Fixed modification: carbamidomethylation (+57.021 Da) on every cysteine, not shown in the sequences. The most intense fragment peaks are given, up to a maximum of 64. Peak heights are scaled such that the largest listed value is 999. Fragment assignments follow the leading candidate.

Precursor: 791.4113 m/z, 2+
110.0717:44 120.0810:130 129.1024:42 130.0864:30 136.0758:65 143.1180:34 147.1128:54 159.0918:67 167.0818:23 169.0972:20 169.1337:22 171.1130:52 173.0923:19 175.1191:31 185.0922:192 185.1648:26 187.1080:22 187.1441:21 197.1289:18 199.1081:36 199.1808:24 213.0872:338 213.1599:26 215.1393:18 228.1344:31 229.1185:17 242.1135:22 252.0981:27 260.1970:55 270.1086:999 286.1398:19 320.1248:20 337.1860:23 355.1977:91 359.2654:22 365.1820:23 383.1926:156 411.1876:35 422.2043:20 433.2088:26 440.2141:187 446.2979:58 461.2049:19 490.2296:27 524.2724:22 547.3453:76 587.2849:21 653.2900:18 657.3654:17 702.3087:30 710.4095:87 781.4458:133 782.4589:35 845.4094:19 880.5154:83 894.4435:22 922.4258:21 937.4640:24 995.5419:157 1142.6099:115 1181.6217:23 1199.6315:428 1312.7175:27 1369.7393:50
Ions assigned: y1 (147.11); y2 (260.20); y3 (359.27); y4 (446.30); y5 (547.35); y6 (710.41); y7 (781.45); y8 (880.52); y9 (995.54); y10 (1142.61); y11 (1199.63); y12 (1312.72); y13 (1369.74); b2 (213.09); b3 (270.11); b4 (383.19); b5 (440.21); b6 (587.28); b7 (702.31); y1-H2O (129.10); y1-NH3 (130.09); y11-H2O (1181.62); b3-H2O (252.10); b4-H2O (365.18); b5-H2O (422.20); a2 (185.09); a3 (242.11); a4 (355.20); int(GL-CO) (143.12); int(SV-H2O) (169.10); int(GL) (171.11); int(VL-CO) (185.16); int(SV) (187.11); int(VL) (213.16); int(GLG) (228.13); int(DVA) (286.14); int(GFD) (320.12); int(LGFD) (433.21); imm. F (120.08); imm. Y (136.08)
First choice: (+26)-DAGLGFDVAYTSVLK [0.85]
Mods: an acetaldehyde adduct on the N-terminus
Precursor mass error: -0.4 ppm
Intensity explained: 87%
Bond coverage: 13 of 14
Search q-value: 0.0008
Order taken from the database: D1-A2

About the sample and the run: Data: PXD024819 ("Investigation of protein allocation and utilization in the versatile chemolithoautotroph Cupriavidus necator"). Origin (species): Cupriavidus necator H16. Sample conditions: strain: H16 (DSM 428); genome: GCA_000009285.2; material: whole cells; setting: chemostat steady state; medium: minimal medium, ammonium limitation (fructose carbon source); dilution rate: 0.20 per hour. The peptides result from digestion with trypsin. The peptide ions were fragmented by HCD; the mass spectrometer was Q Exactive HF.